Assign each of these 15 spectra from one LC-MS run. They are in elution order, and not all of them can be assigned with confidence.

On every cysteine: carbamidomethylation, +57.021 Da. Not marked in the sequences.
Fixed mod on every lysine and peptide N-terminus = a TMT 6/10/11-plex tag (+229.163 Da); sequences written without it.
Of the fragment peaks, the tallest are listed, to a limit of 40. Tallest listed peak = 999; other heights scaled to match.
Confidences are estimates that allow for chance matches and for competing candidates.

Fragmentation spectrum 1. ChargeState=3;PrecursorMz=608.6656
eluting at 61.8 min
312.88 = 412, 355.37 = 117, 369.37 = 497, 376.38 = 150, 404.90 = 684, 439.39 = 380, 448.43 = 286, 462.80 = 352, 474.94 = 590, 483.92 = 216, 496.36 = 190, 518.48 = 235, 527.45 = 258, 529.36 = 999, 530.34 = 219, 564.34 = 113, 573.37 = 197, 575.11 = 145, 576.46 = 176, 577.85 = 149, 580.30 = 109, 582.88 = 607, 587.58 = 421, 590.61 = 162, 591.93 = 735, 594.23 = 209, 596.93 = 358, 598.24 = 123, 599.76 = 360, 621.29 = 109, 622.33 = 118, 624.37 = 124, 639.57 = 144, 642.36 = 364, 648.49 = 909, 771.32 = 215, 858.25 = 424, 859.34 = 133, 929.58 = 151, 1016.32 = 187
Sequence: EHQLASASELPLGSR [high]
Peak identities:
529.36	y5
642.36	y6
771.32	y7
858.25	y8
929.58	y9
1016.32	y10
496.36	b2
312.88	b3++
369.37	b4++
404.90	b5++
448.43	b6++
483.92	b7++
527.45	b8++
591.93	b9++
648.49	b10++
474.94	b7-H2O++
518.48	b8-H2O++
582.88	b9-H2O++
624.37	b3 or y6-H2O
530.34	y5 isotope
859.34	y8 isotope

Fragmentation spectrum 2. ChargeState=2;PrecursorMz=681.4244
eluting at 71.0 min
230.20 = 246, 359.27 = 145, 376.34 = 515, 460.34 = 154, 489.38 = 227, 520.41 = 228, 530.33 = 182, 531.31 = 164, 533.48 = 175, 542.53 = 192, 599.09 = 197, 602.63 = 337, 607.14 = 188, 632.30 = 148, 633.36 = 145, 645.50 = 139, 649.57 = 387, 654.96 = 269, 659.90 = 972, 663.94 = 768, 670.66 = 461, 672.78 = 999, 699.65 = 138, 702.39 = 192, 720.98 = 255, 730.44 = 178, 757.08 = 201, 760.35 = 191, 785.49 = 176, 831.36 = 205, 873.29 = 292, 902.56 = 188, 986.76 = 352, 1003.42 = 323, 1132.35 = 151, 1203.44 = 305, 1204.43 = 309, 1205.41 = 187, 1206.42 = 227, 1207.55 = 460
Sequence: Q(+0.98)TATQLLK [high]
Peak identities:
376.34	y1
489.38	y2
602.63	y3
730.44	y4
831.36	y5
902.56	y6
1003.42	y7
359.27	b1
460.34	b2
632.30	b4
760.35	b5
873.29	b6
986.76	b7
672.78	p-H2O++

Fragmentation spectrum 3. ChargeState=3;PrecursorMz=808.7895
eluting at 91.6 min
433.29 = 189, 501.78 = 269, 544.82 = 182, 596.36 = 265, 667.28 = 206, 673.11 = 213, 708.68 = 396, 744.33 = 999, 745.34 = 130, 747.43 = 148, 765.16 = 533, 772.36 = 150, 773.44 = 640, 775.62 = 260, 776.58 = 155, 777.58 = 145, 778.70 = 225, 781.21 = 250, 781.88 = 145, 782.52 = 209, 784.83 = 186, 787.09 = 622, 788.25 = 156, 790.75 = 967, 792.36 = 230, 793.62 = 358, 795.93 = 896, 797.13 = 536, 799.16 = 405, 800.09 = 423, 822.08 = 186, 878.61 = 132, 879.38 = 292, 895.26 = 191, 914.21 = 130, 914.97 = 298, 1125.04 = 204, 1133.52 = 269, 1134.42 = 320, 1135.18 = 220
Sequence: NGEKDIQTALNNAYGK via the M+1 peak [fairly high]
Peak identities:
433.29	y2
596.36	y3
667.28	y4
781.21	y5
895.26	y6
501.78	b5++
673.11	b8++
708.68	b9++
765.16	b10++
822.08	b11++
879.38	b12++
914.97	b13++

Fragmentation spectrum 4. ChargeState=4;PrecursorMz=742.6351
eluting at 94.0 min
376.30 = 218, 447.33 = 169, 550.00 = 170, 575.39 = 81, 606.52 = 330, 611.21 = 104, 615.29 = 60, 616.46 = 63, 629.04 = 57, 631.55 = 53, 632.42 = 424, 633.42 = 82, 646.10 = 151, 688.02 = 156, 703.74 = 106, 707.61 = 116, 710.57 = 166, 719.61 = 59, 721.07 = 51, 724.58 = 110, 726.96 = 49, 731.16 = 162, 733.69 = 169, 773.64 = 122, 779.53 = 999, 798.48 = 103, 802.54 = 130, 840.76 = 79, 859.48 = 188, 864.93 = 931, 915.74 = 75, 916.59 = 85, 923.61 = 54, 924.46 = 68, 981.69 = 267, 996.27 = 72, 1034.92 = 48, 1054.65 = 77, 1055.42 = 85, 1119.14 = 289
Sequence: TSRPENAIIYNN(+0.98)NEDFQVGQAK [low]; else TSRPENAIIYN(+0.98)NNEDFQVGQAK [very low]; else TSRPEN(+0.98)AIIYNNNEDFQVGQAK [very low]; else TSRPENAIIYNNN(+0.98)EDFQVGQAK [very low]
Peak identities (best match):
376.30	y1
447.33	y2
575.39	y3
632.42	y4
859.48	y6
550.00	b8++
606.52	b9++
688.02	b10++
802.54	b12++
924.46	b14++
981.69	b15++
1055.42	b16++
1119.14	b17++
615.29	y4-NH3
633.42	y4 isotope

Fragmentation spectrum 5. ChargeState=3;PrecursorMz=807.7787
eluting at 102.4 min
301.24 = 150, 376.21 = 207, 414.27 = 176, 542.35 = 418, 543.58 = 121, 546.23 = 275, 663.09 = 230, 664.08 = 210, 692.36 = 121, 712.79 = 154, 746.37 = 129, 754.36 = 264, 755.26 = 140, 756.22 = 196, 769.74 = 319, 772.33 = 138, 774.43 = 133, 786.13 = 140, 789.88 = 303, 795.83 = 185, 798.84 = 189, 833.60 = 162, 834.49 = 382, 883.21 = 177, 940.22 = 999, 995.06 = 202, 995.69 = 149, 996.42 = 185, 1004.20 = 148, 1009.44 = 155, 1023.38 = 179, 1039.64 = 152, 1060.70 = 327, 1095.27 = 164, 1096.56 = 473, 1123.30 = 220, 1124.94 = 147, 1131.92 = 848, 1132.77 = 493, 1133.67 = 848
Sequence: AIQPDELSSCGWNKK via the M+1 peak [high]
Peak identities:
376.21	y1
712.79	y8++
769.74	y9++
940.22	y12++
1004.20	y13++
1060.70	y14++
301.24	b1
414.27	b2
754.36	b5
996.42	b7
1023.38	b14++
995.06	y13-H2O++
542.35	b3 or b8++
755.26	b5 isotope

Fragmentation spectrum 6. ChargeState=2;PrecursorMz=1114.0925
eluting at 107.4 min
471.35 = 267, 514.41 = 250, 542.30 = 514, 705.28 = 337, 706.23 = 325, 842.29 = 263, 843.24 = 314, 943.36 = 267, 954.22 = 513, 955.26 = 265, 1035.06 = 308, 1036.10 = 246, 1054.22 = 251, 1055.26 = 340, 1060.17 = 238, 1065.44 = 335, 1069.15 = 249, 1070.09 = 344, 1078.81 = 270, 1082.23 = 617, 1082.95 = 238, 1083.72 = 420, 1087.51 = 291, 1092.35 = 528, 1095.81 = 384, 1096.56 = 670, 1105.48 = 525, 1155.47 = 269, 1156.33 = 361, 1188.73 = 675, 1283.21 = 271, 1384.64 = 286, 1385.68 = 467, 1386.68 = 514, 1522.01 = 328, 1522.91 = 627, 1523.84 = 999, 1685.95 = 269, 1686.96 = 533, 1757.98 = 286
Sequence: LQAYHTQTTPLIEYYR via the M+1 peak [fairly high]
Peak identities:
1155.47	y9
1384.64	y11
1522.01	y12
843.24	y13++
471.35	b2
542.30	b3
705.28	b4
842.29	b5
943.36	b6
514.41	a3
1054.22	y8 or b7-NH3
1105.48	p-NH3++

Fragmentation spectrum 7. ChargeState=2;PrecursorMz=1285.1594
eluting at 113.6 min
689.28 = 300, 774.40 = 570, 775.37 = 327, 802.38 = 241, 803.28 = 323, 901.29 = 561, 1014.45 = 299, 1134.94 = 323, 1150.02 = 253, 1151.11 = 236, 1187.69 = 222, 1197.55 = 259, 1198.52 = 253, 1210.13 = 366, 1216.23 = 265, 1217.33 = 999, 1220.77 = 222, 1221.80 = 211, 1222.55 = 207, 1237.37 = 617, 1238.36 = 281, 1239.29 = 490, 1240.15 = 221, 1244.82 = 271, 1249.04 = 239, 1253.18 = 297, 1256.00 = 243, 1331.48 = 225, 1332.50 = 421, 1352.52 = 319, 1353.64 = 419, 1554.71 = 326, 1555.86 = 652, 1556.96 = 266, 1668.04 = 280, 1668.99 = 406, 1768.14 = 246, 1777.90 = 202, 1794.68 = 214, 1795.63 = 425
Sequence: EAVCIVLSDDTCSDEKIR via the M+1 peak [fairly high]
Peak identities:
774.40	y4
1237.37	y8
1352.52	y9
1554.71	y11
689.28	b4
802.38	b5
901.29	b6
1014.45	b7
1331.48	b10
1794.68	b14
1197.55	b17++
775.37	y4 isotope
1238.36	y8 isotope

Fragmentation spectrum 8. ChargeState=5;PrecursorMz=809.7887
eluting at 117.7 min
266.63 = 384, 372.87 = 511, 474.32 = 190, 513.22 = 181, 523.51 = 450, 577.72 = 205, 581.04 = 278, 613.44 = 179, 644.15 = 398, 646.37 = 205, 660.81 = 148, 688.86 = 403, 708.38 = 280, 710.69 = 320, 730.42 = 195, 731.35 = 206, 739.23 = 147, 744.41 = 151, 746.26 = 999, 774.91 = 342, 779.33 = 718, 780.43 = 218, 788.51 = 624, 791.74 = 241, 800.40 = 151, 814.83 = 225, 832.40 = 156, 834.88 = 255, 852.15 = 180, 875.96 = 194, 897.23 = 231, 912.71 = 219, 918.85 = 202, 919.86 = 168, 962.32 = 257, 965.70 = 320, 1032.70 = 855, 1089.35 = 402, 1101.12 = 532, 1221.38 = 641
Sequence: MLPHAPGVQMQAIPEDAVHEDSGDEDGEDPDKR via the M+1 peak [fairly high]
Peak identities:
266.63	y2++
744.41	y4
372.87	y4++
523.51	y7++
731.35	y11++
774.91	y12++
832.40	y13++
897.23	y14++
965.70	y15++
739.23	y18+++
1221.38	y20++
852.15	y21+++
875.96	y22+++
1089.35	y28+++
474.32	b2
708.38	b4
779.33	b5
1032.70	b8
646.37	b10++
710.69	b11++
746.26	b12++
1101.12	b29+++
581.04	b9++ or y8++
962.32	y24+++ or b25+++
780.43	b5 isotope

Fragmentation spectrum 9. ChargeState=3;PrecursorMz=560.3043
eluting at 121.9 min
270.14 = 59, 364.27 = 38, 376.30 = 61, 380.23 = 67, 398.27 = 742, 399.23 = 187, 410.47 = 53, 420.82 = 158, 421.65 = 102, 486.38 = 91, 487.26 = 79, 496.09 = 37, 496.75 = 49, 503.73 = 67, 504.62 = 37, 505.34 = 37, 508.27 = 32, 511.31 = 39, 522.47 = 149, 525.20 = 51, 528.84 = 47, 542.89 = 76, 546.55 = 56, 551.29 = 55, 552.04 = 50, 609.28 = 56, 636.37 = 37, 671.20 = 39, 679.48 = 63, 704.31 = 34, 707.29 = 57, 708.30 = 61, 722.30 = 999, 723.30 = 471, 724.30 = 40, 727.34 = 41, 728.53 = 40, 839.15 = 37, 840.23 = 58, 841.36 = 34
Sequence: QQLQLMAQDAFR via the M+1 peak [fairly high]
Peak identities:
508.27	y4
636.37	y5
707.29	y6
727.34	b4
420.82	b5++
486.38	b6++ or b2

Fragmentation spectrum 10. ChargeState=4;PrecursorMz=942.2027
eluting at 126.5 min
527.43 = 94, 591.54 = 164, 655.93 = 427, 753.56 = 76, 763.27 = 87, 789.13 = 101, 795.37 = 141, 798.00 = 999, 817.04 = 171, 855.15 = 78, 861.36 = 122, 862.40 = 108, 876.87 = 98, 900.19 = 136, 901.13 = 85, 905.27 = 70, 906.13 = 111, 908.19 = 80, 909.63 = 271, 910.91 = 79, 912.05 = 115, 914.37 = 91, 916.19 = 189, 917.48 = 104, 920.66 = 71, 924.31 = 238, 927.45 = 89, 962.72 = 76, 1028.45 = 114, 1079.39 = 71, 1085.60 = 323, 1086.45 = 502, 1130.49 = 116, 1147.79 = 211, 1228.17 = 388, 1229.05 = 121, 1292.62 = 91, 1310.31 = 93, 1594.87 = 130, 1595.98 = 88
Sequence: NPSCEVHQEPVTYTAIDPGLQDALHQCVNSR via the M+1 peak [medium]; else NPSCEVHQ(+0.98)EPVTYTAIDPGLQDALHQCVNSR [very low]; else N(+0.98)PSCEVHQEPVTYTAIDPGLQDALHQCVNSR [very low]
Peak identities (best match):
763.27	y6
900.19	y7
798.00	y14++
855.15	y15++
912.05	y16++
1079.39	y19++
1228.17	y22++
1292.62	y23++
817.04	b5
916.19	b6
527.43	b7++
655.93	b9++
1028.45	b16++
1086.45	b17++
962.72	b15-H2O++
1130.49	b28+++ or y20++
1310.31	b9 or y11-NH3
901.13	y7 isotope

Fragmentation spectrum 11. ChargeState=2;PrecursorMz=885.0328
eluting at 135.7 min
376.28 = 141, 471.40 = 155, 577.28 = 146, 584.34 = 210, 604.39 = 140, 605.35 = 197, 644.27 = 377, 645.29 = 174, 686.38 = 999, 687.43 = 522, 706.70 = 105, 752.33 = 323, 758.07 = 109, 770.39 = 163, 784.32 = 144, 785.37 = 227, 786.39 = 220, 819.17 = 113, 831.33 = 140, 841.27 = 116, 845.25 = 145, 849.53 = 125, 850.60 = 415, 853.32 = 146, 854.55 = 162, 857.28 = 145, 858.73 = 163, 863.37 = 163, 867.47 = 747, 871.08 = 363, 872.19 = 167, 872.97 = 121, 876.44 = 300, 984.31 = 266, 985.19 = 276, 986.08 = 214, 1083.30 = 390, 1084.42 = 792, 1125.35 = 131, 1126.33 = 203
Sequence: QIGDN(+0.98)LIVPGGVK [low]; else Q(+0.98)IGDNLIVPGGVK [very low]
Peak identities (best match):
376.28	y1
686.38	y5
785.37	y6
1126.33	y9
758.07	b5
871.08	b6
984.31	b7
1083.30	b8
853.32	b6-H2O
687.43	y5 isotope
872.19	b6 isotope

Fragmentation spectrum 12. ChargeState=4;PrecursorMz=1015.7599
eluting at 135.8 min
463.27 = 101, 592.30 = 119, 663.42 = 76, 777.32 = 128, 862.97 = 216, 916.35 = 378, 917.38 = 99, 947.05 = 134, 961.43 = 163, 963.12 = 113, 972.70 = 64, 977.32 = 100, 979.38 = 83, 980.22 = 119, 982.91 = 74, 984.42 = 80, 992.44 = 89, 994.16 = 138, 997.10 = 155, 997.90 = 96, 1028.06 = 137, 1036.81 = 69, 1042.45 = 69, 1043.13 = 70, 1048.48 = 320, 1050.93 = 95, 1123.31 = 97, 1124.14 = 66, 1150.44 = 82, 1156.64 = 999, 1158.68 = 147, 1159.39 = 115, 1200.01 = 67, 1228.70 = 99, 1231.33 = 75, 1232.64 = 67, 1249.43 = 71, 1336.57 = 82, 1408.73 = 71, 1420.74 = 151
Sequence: VEQNSEPCAGSSSESDLQTVFKNESLNAESK via the M+1 peak [medium]; else VEQNSEPCAGSSSESDLQ(+0.98)TVFKNESLNAESK [very low]
Peak identities (best match):
463.27	y2
592.30	y3
663.42	y4
777.32	y5
977.32	y7
862.97	y11++
1249.43	y18++
1336.57	y20++
1048.48	y25+++
916.35	b6
1232.64	b21-H2O++
963.12	y13++ or y23+++
1159.39	b20-H2O++ or b20-NH3++
917.38	b6 isotope

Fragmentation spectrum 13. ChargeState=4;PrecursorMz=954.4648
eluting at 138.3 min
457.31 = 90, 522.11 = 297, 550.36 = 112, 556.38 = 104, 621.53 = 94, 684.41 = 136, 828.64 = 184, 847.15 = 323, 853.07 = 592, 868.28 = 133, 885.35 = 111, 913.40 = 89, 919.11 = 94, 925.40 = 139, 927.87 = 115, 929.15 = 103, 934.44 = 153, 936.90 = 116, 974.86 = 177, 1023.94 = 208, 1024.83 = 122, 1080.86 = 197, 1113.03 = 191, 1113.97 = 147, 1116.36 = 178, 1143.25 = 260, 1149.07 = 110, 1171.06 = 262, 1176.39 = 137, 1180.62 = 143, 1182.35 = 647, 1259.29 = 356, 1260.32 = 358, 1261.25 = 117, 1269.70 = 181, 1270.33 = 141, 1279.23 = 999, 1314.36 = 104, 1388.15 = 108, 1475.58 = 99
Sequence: VQVQDNEGCPVEALVKDN(+0.98)GNGTYSCSYVPR [low]; else VQVQDNEGCPVEALVKDNGN(+0.98)GTYSCSYVPR [low]
Peak identities (best match):
868.28	y7
1475.58	y13
974.86	y15++
1023.94	y16++
1080.86	y17++
1116.36	y18++
1180.62	y19++
853.07	y21+++
556.38	b3
684.41	b4
913.40	b6
550.36	b8++
1259.29	b9
934.44	b15++
1113.03	b16++
1171.06	b17++
1269.70	y21-H2O++
457.31	b2 or b6++
885.35	a6 or b14++
925.40	b15-H2O++ or y23+++

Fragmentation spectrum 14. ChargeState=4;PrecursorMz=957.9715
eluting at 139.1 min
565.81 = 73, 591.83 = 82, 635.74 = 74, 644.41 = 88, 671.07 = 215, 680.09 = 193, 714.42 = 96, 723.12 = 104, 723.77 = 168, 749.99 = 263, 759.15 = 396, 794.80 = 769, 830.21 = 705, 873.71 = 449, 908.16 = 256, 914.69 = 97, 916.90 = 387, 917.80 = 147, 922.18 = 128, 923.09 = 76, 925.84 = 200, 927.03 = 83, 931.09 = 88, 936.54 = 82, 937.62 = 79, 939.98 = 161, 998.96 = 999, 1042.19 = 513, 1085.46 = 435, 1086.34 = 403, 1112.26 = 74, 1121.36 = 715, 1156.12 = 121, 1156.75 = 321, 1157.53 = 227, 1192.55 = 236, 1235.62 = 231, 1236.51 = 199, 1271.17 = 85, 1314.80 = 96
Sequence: RSTAPSAAASASASAAASSPAGGGAEALELLEHCGVCR via the M+1 peak [fairly high]
Peak identities:
998.96	y19++
1121.36	y22++
1156.75	y23++
1235.62	y25++
1271.17	y26++
1314.80	y27++
644.41	b12++
723.12	b14++
759.15	b15++
830.21	b17++
873.71	b18++
794.80	y24+++ or b16++
908.16	b19-NH3++ or b19-H2O++
916.90	b19++ or y7
1042.19	b9 or y20++
1085.46	y21++ or y35+++

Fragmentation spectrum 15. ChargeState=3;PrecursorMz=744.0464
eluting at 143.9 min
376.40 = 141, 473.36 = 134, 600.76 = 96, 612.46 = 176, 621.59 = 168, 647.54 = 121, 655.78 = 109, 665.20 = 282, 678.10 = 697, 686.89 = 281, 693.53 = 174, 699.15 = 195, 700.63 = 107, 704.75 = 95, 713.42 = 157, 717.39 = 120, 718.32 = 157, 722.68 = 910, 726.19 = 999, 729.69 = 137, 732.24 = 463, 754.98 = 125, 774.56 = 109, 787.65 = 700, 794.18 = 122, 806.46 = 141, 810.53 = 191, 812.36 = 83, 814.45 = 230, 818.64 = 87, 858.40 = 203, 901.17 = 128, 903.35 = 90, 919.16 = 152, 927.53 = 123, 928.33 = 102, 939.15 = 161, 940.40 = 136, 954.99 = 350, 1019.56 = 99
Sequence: LQQ(+0.98)VLQMESHIQSTSDR [very low]; else LQ(+0.98)QVLQMESHIQSTSDR [very low]
Peak identities (best match):
806.46	y7
812.36	b5
600.76	b8++
927.53	b14++
1019.56	b16-H2O++

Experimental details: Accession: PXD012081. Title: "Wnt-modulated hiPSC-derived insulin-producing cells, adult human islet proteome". The sample comes from Homo sapiens. Conditions of this sample: run type: fraction series; material: hiPSC-derived pancreatic endocrine cells and adult pancreatic islets (mixed in TMT pool); extract: basic pH reversed-phase peptide fraction. Proteolysis was carried out with trypsin. Note that the data were acquired on Orbitrap Fusion with CID fragmentation. Fragment m/z values are accurate only to about 0.5.